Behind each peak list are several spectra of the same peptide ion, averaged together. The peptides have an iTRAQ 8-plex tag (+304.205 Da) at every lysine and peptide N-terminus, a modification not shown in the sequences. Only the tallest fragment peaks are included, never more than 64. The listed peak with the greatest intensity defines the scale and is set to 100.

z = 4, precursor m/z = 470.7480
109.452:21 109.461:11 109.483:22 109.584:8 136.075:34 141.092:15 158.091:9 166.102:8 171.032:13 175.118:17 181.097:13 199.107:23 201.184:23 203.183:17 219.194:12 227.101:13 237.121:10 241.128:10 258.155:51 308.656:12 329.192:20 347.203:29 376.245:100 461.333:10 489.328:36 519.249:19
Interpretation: ALPTYTPESPGDATR
Confidence: probable, 90%
Also possible: none in contention
PTMs: only the fixed ones | Formula: C75[13C]7H130N21[15N]O28 | Matched intensity: 69% | Backbone bonds with an ion: 6 of 14 | From protein: Transketolase-1, chloroplastic (TKL-1, Q8RWV0) | Position in protein: 420-434 | Taxon: Arabidopsis thaliana | Order not fixed by the main ion series: P3-S9, G11-D12, A13-T14
Ions assigned:
175.118 → y(1)
347.203 → y(3)
519.249 → y(5)
308.656 → y(6)++
376.245 → b(1)
489.328 → b(2)
158.091 → y(1)-NH3
258.155 → y(2)-H2O
329.192 → y(3)-H2O
461.333 → a(2)
181.097 → int. PT-H2O
199.107 → int. PT
227.101 → int. PE
136.075 → Y immonium

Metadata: Taxonomy: Arabidopsis thaliana. The spectra were recorded with HCD fragmentation.